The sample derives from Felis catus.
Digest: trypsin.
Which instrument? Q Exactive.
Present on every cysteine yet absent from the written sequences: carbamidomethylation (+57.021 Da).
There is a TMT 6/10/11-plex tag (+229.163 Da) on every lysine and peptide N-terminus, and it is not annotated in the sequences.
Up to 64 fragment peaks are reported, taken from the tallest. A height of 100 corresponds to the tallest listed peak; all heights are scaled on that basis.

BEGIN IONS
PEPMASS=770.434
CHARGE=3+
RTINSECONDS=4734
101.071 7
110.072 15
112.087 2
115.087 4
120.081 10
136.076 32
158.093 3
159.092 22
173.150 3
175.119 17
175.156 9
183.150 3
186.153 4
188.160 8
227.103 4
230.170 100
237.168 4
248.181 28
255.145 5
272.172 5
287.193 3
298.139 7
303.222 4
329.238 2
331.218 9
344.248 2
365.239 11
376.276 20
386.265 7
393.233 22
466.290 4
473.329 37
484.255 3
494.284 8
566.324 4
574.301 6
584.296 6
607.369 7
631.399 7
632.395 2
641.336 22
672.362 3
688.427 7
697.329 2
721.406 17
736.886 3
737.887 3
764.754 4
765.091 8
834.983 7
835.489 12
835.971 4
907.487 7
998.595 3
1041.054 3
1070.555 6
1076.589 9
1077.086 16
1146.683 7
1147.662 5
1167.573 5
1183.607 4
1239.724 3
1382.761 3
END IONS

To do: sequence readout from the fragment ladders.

With a charge of 3+, the precursor at m/z 770.434 amounts to 2308.280 Da as a neutral molecule.

y series from the C-terminal end, starting value H2O + H+ (19.018):
y1 175.119: +156.101 = R
y2 272.172: +97.053 = P
y? 641.336: +369.164 = an open gap
y? 998.595: +357.259 = K(+229.16)
y? 1239.724: +241.129 = a gap that fits L/I + Q (order open)
Beyond the last y ion, up to the whole peptide (MH+): 1069.56 = an open gap

b series | from N-terminus | start H+ (1.007):
b1 331.218: +330.211 = T with the terminal +229.16
b2 494.284: +163.066 = Y
b3 607.369: +113.085 = L/I
b4 721.406: +114.037 = N
b5 907.487: +186.081 = W
b6 1070.555: +163.068 = Y

Sequence with mass gaps: TYLNWY(241.129 Da)K(369.164 Da)PR. L stands for leucine or isoleucine, which have the same mass.

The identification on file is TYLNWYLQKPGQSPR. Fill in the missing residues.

LQ accounts for the 241.129 gap (calc. 241.143).
PGQS accounts for the 369.164 gap (calc. 369.165).
The peptide's calculated mass is 2308.273 Da.

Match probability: 99%
Fragment assignments: 101.071 immonium Q, 112.087 immonium R-NH3, 136.076 immonium Y, 158.093 y1-NH3, 159.092 immonium W, 175.119 y1, 230.170 tag ion, 255.145 y2-NH3, 272.172 y2, 303.222 a1, 331.218 b1, 466.290 a2, 494.284 b2, 607.369 b3, 641.336 y6, 721.406 b4, 764.754 precursor-NH3+++, 765.091 precursor-NH3+++ isotope, 834.983 b9++, 835.489 b9++ isotope, 907.487 b5, 998.595 y7, 1070.555 b6, 1239.724 y9